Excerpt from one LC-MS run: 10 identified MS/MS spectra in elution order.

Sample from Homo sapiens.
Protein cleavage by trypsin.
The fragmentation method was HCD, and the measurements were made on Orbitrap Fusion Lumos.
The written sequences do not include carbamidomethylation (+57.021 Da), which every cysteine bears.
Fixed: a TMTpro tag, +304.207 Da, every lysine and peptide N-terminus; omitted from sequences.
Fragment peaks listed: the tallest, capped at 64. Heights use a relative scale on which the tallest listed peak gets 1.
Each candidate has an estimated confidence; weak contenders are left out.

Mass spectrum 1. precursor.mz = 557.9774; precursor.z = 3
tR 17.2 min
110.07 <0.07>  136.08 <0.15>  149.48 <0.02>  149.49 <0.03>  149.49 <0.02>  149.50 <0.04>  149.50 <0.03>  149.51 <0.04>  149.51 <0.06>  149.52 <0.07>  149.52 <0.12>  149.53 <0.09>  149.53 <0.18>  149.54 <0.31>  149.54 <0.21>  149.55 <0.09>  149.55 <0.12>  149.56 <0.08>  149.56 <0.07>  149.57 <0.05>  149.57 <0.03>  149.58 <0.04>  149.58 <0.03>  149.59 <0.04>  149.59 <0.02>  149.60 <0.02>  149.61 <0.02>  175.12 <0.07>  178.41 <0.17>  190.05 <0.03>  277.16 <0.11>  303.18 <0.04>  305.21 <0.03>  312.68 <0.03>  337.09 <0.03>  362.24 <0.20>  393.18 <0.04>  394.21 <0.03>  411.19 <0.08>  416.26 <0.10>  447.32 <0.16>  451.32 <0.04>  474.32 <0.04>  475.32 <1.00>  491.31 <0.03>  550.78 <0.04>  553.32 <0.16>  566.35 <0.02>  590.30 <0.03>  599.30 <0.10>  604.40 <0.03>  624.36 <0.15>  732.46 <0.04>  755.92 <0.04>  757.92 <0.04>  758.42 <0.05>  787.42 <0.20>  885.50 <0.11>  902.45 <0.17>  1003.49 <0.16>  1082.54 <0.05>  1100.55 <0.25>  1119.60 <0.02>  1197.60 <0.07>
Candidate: GLPPTDYAHLQR
Certainty: high
Other possibilities: -
Calculated mass: 1670.9065 Da; Protein: Oxysterol-binding protein-related protein 7 (OSBPL7, Q9BZF2); Position in protein: 290-301; Neutral mass: 1670.910 Da; Residues whose order the peaks leave open: none
Marked peaks: 110.07 H immonium; 136.08 Y immonium; 175.12 y1; 277.16 y4 2+; 303.18 y2; 305.21 whole tag; 312.68 y5 2+; 362.24 b1; 394.21 y6 2+; 411.19 internal PPTD; 416.26 y3; 447.32 a2; 475.32 b2; 550.78 y9 2+; 553.32 y4; 590.30 y10-H2O 2+; 599.30 y10 2+; 624.36 y5; 787.42 y6; 885.50 b6; 902.45 y7; 1003.49 y8; 1082.54 y9-H2O; 1100.55 y9; 1119.60 b8; 1197.60 y10

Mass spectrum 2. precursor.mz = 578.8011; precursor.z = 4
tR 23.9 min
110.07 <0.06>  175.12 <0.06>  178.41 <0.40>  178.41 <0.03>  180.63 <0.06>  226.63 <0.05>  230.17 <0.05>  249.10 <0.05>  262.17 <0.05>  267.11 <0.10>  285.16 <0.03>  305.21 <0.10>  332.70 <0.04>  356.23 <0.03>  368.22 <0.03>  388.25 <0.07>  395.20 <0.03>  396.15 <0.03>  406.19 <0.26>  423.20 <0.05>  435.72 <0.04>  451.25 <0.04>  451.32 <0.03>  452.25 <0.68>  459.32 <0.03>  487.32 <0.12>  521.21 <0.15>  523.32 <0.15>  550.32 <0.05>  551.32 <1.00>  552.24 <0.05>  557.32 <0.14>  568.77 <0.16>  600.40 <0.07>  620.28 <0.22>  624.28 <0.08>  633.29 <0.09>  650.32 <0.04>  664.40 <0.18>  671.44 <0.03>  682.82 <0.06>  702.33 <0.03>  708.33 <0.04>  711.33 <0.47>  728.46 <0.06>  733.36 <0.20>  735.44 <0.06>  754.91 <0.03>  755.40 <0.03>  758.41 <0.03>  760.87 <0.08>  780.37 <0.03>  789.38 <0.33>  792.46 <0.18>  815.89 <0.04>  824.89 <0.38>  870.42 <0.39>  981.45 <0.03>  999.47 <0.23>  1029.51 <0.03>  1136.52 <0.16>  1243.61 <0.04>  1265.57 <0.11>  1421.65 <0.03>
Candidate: M(+15.99)VLAGVGVEHEHLVDCAR
Certainty: high
Other possibilities: -
Calculated mass: 2311.1738 Da; Protein: Mitochondrial-processing peptidase subunit alpha (PMPCA, Q10713); Position in protein: 251-268; Neutral mass: 2311.175 Da; Residues whose order the peaks leave open: C16-A17
Marked peaks: 110.07 H immonium; 175.12 y1; 249.10 internal EH-H2O; 267.11 internal EH; 285.16 internal AGVG; 305.21 whole tag; 396.15 internal EHE; 406.19 y3; 423.20 internal GVEH; 435.72 y7 2+; 452.25 b1; 487.32 b2-CH4SO; 521.21 y4; 523.32 a2; 551.32 b2; 568.77 y9 2+; 600.40 b3-CH4SO; 620.28 y5; 624.28 y10-H2O 2+; 633.29 y10 2+; 664.40 b3; 671.44 b4-CH4SO; 682.82 y11 2+; 702.33 y12-H2O 2+; 711.33 y12 2+; 728.46 b5-CH4SO; 733.36 y6; 735.44 b4; 760.87 y13 2+; 780.37 y14-H2O 2+; 789.38 y14 2+; 792.46 b5; 815.89 y15-H2O 2+; 824.89 y15 2+; 870.42 y7; 981.45 y8-H2O; 999.47 y8; 1136.52 y9; 1265.57 y10; 1421.65 y12

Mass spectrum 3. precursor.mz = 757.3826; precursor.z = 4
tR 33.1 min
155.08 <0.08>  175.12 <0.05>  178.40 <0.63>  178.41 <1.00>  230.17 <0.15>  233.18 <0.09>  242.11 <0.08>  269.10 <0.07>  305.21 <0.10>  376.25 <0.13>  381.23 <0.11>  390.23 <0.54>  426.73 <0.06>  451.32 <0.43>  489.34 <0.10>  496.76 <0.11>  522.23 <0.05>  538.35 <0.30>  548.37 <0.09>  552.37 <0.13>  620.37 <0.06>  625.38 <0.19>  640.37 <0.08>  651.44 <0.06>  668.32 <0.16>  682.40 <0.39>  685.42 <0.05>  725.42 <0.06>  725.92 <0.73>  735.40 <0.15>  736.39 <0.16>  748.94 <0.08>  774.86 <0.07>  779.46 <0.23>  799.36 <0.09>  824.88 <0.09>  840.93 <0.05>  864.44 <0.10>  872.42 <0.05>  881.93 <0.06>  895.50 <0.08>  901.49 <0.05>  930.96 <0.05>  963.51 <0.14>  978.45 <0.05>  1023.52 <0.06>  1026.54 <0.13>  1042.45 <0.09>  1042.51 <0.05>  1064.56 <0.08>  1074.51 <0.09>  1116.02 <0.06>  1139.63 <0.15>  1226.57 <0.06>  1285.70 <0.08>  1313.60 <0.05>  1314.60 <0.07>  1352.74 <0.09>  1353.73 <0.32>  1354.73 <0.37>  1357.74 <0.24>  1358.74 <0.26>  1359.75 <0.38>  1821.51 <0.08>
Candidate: SM(+15.99)EMQDLASPHTLVGGGDTPGSSK
Certainty: high
Other possibilities: -
Calculated mass: 3025.4982 Da; Protein: Protein phosphatase EYA4 (EYA4, O95677); Position in protein: 29-52; Neutral mass: 3025.501 Da; Residues whose order the peaks leave open: S1-E3, Q5-D6, L7-A8, P10-T12, L13-V14, G15-T19
Marked peaks: 242.11 internal PGS; 305.21 whole tag; 381.23 y5-H2O 2+; 390.23 y5 2+; 451.32 y1; 538.35 y2; 625.38 y3; 668.32 b3; 682.40 y4; 779.46 y5; 799.36 b4; 824.88 b12 2+; 872.42 b13-H2O 2+; 930.96 b14 2+; 978.45 b6-CH4SO; 1042.45 b6; 1116.02 b19-NH3 2+; 1226.57 b8; 1313.60 b9; 1314.60 b9 M+1

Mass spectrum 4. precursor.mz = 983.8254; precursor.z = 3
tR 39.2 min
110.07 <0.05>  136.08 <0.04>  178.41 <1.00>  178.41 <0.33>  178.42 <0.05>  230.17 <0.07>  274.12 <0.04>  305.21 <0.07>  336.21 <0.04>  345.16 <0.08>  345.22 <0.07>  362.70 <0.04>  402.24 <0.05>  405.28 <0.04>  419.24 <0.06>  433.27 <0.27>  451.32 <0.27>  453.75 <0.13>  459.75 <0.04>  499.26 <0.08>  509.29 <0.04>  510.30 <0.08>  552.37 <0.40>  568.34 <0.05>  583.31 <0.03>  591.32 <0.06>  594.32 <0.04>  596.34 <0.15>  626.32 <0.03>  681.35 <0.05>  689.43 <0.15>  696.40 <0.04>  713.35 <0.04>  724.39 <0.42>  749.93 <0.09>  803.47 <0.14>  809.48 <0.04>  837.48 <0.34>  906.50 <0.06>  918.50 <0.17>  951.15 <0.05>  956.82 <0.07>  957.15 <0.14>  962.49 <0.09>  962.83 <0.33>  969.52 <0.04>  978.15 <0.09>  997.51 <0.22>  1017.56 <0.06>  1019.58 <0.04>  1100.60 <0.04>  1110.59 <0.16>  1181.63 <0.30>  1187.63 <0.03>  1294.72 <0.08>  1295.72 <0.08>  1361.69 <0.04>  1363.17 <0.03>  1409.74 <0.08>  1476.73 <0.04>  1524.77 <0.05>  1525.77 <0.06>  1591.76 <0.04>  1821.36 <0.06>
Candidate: QYQICLAIDDSSSM(+15.99)VDNHTK
Certainty: high
Other possibilities: -
Calculated mass: 2948.4505 Da; Protein: Midasin (MDN1, Q9NU22); Position in protein: 5382-5401; Neutral mass: 2948.454 Da; Residues whose order the peaks leave open: S13-M14
Marked peaks: 110.07 H immonium; 136.08 Y immonium; 274.12 internal IC; 305.21 whole tag; 336.21 y3-H2O 2+; 345.16 internal CLA; 345.22 y3 2+; 402.24 y4 2+; 405.28 a1; 433.27 b1; 451.32 y1; 459.75 y5 2+; 509.29 y6 2+; 552.37 y2; 568.34 a2; 594.32 y8-CH4SO 2+; 596.34 b2; 626.32 y8 2+; 681.35 y10-CH4SO 2+; 689.43 y3; 696.40 a3; 713.35 y10 2+; 724.39 b3; 803.47 y4; 809.48 a4; 837.48 b4; 918.50 y5; 962.49 precursor-CH4SO 3+; 969.52 a5; 978.15 precursor-NH3 3+; 997.51 b5; 1017.56 y6; 1100.60 y7-CH4SO; 1110.59 b6; 1181.63 b7; 1187.63 y8-CH4SO; 1294.72 b8; 1295.72 b8 M+1; 1361.69 y10-CH4SO; 1409.74 b9; 1476.73 y11-CH4SO; 1524.77 b10; 1525.77 b10 M+1; 1591.76 y12-CH4SO

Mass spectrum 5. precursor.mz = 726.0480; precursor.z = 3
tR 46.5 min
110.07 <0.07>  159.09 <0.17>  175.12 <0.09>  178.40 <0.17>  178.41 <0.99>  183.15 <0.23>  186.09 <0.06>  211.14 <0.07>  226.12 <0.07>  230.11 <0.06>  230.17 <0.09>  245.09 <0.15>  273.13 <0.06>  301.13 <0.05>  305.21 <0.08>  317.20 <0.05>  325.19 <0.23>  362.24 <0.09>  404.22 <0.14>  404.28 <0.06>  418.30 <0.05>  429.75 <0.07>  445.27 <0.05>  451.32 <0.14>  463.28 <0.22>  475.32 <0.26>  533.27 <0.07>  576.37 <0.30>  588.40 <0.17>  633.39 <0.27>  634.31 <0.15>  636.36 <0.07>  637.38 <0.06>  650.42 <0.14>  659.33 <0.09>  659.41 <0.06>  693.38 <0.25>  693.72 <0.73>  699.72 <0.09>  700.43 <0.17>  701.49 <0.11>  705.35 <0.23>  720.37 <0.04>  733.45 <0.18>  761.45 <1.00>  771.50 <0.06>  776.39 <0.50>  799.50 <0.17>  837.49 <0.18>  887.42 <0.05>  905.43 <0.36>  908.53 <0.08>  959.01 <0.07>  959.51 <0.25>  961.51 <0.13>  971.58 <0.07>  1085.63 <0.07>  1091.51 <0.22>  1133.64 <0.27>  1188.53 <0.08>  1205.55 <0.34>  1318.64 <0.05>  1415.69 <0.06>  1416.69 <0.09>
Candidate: GTLGQPLNWEAATEAASR
Certainty: high
Other possibilities: -
Calculated mass: 2175.1245 Da; Protein: NAD-dependent protein deacetylase sirtuin-7 (SIRT7, Q9NRC8); Position in protein: 243-260; Neutral mass: 2175.122 Da; Residues whose order the peaks leave open: A15-S17
Marked peaks: 159.09 W immonium; 175.12 y1; 183.15 internal PL-CO; 186.09 internal GQ; 211.14 internal PL; 226.12 internal QP; 230.11 internal AAS; 273.13 internal NW-CO; 301.13 internal NW; 305.21 whole tag; 325.19 internal PLN; 362.24 b1; 404.22 y4; 445.27 b2-H2O; 463.28 b2; 533.27 y5; 576.37 b3; 633.39 b4; 634.31 y6; 705.35 y7; 720.37 precursor-NH3 3+; 733.45 a5; 761.45 b5; 776.39 y8; 887.42 y9-H2O; 905.43 y9; 971.58 b7; 1085.63 b8; 1091.51 y10; 1188.53 y11-NH3; 1205.55 y11; 1318.64 y12; 1415.69 y13; 1416.69 y13 M+1

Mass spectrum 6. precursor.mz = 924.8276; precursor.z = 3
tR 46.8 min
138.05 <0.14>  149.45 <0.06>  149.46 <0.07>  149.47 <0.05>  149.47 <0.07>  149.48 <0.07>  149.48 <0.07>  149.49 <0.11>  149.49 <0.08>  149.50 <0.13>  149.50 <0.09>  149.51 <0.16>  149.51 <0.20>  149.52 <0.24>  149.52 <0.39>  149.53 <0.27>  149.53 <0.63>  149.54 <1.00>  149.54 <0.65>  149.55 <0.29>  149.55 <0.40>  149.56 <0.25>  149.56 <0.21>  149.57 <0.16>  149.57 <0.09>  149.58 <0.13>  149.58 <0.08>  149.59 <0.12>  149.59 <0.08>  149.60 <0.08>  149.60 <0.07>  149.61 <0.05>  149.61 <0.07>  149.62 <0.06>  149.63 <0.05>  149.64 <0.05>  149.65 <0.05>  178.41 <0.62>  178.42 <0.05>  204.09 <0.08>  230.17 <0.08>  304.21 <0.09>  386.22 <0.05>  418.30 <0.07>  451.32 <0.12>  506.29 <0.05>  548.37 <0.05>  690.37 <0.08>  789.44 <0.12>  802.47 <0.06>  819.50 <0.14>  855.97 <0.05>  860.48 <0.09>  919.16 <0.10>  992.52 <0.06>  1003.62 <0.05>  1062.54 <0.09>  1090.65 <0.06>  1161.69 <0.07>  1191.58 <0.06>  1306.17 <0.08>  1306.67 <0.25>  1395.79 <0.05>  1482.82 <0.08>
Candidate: GSGPSVASDEVSSFASALPDRK
Certainty: high
Other possibilities: -
Calculated mass: 2771.4587 Da; Protein: E3 ubiquitin-protein ligase CHFR (CHFR, Q96EP1); Position in protein: 217-238; Neutral mass: 2771.461 Da; Residues whose order the peaks leave open: G1-G3, P4-S5, S8-D9, S13-F14, A17-L18, P19-D20
Marked peaks: 304.21 y2 2+; 451.32 y1; 506.29 b3; 690.37 b5; 789.44 b6; 802.47 y4-NH3; 819.50 y4; 855.97 y13 2+; 860.48 b7; 919.16 precursor-NH3 3+; 992.52 y16 2+; 1003.62 y6; 1062.54 b9; 1090.65 y7; 1161.69 y8; 1191.58 b10; 1395.79 y10; 1482.82 y11

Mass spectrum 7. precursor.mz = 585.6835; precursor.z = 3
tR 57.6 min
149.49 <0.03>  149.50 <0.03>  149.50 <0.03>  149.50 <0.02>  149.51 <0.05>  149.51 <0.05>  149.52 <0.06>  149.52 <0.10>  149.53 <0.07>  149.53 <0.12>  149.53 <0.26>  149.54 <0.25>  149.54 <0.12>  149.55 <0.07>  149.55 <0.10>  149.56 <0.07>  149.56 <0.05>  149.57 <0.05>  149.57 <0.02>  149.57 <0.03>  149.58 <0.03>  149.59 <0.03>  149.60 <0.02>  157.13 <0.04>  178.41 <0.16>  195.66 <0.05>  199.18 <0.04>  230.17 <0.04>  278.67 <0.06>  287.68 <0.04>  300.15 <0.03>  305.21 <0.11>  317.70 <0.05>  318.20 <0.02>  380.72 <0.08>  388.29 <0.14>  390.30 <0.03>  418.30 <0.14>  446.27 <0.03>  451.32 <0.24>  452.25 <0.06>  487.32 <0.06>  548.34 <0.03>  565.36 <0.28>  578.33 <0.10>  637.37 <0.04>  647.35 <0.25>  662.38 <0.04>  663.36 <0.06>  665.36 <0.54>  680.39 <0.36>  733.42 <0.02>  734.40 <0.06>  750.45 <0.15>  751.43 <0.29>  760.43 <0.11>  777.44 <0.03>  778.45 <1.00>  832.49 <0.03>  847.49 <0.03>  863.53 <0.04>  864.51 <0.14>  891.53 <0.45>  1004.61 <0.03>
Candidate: ICSLILADNK
Certainty: high
Other possibilities: -
Calculated mass: 1754.0257 Da; Protein: Importin-4 (IPO4, Q8TEX9); Position in protein: 1026-1035; Neutral mass: 1754.029 Da; Residues whose order the peaks leave open: none
Marked peaks: 300.15 internal LAD; 305.21 whole tag; 390.30 a1; 418.30 b1; 451.32 y1; 548.34 y2-NH3; 565.36 y2; 578.33 b2; 637.37 a3; 647.35 b3-H2O; 662.38 y3-H2O; 663.36 y3-NH3; 665.36 b3; 680.39 y3; 733.42 y4-H2O; 734.40 y4-NH3; 750.45 a4; 751.43 y4; 760.43 b4-H2O; 778.45 b4; 847.49 y5-NH3; 863.53 a5; 864.51 y5; 891.53 b5; 1004.61 b6

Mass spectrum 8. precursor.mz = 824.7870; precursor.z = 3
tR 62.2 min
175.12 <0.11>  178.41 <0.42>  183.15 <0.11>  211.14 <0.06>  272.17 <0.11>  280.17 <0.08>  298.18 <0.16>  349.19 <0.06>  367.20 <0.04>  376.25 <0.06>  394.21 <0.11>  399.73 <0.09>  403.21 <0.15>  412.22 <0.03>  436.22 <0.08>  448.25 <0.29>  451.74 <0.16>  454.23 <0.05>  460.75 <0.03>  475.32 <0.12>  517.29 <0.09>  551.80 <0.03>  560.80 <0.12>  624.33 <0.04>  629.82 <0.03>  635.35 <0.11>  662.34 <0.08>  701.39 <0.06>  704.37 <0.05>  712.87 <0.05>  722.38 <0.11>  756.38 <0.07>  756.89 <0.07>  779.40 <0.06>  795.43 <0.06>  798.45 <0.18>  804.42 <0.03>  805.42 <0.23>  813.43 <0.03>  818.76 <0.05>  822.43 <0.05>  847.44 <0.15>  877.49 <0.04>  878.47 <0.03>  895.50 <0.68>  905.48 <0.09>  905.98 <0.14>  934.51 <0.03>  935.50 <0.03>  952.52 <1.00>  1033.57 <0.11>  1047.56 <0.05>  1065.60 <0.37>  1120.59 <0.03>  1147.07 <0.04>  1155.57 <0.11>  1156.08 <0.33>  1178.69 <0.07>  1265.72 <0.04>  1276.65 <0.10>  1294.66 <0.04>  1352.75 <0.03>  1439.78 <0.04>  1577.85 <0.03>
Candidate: AVCSTPLSSSLLGPPGTSALPR
Certainty: high
Other possibilities: -
Calculated mass: 2471.3378 Da; Protein: Protein AF-17 (MLLT6, P55198); Position in protein: 569-590; Neutral mass: 2471.339 Da; Residues whose order the peaks leave open: T5-L7, G16-L20
Marked peaks: 175.12 y1; 183.15 internal PL-CO; 211.14 internal PL; 272.17 y2; 280.17 internal PLS-H2O; 298.18 internal PLS; 376.25 b1; 399.73 y8 2+; 448.25 y9 2+; 475.32 b2; 635.35 b3; 701.39 y7; 704.37 b4-H2O; 722.38 b4; 798.45 y8; 805.42 b5-H2O; 877.49 y9-H2O; 878.47 y9-NH3; 895.50 y9; 934.51 y10-H2O; 935.50 y10-NH3; 952.52 y10; 1033.57 b7; 1065.60 y11; 1120.59 b8; 1178.69 y12; 1265.72 y13; 1276.65 b10-H2O; 1294.66 b10; 1352.75 y14; 1439.78 y15; 1577.85 b13

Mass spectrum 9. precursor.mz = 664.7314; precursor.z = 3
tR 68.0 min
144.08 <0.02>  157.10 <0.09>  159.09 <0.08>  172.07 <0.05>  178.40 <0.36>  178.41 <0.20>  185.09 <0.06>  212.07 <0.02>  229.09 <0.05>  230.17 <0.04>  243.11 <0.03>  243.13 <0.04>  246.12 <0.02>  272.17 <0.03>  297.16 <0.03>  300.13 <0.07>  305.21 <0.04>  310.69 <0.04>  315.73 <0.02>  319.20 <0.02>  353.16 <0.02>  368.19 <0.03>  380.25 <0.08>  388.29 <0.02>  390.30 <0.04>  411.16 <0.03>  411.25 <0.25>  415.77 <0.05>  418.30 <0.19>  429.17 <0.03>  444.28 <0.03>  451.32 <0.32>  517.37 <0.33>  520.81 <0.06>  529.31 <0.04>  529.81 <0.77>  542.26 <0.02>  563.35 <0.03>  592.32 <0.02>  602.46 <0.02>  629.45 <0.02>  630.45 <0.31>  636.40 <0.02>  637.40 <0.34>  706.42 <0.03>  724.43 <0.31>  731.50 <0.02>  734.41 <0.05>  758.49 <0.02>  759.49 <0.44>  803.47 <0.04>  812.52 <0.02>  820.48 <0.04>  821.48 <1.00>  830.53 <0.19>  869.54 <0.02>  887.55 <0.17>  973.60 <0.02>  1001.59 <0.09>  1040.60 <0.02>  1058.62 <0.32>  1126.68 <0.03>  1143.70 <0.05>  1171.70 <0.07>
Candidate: IVLEAGNGLPSWK
Certainty: high
Other possibilities: -
Calculated mass: 1991.1701 Da; Protein: Zinc finger protein 827 (ZNF827, Q17R98); Position in protein: 799-811; Neutral mass: 1991.172 Da; Residues whose order the peaks leave open: none
Marked peaks: 144.08 internal GN-CO; 157.10 internal PS-CO; 159.09 W immonium; 172.07 internal GN; 185.09 internal PS; 229.09 internal GNG; 243.11 internal AGN; 243.13 internal LE; 300.13 internal AGNG; 305.21 whole tag; 310.69 y2-NH3 2+; 319.20 y2 2+; 390.30 a1; 411.25 y4 2+; 418.30 b1; 451.32 y1; 517.37 b2; 602.46 a3; 630.45 b3; 637.40 y2; 706.42 y3-H2O; 724.43 y3; 731.50 a4; 759.49 b4; 803.47 y4-H2O; 812.52 b5-H2O; 821.48 y4; 830.53 b5; 869.54 b6-H2O; 887.55 b6; 973.60 a7; 1001.59 b7; 1040.60 b8-H2O; 1058.62 b8; 1143.70 a9; 1171.70 b9

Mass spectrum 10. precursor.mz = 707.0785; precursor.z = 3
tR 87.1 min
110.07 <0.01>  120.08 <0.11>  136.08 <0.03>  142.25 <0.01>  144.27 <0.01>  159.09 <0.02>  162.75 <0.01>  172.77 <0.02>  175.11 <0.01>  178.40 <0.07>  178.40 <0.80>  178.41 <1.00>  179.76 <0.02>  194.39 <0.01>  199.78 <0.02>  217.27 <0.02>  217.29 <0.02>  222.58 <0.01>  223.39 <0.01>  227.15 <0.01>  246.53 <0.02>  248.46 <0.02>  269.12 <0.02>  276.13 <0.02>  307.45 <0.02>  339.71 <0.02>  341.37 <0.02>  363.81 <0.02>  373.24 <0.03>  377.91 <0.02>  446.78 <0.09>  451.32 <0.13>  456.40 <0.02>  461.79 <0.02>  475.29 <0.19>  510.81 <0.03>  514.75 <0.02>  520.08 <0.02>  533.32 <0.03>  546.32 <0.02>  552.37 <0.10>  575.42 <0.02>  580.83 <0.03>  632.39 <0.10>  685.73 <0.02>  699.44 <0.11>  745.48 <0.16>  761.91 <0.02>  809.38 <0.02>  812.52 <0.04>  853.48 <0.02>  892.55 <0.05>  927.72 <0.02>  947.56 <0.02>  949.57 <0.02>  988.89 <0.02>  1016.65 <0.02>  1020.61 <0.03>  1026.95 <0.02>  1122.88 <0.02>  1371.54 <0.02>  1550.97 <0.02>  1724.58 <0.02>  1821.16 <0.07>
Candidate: EVVIFGAASELFTK
Certainty: high
Other possibilities: -
Calculated mass: 2118.2222 Da; Protein: Hydroxymethylglutaryl-CoA lyase, mitochondrial (HMGCL, P35914); Position in protein: 123-136; Neutral mass: 2118.214 Da; Residues whose order the peaks leave open: E1-V2, A8-E10
Marked peaks: 120.08 F immonium; 276.13 internal FGA; 451.32 y1; 533.32 b2; 552.37 y2; 632.39 b3; 699.44 y3; 745.48 b4; 812.52 y4; 892.55 b5; 949.57 b6; 1020.61 b7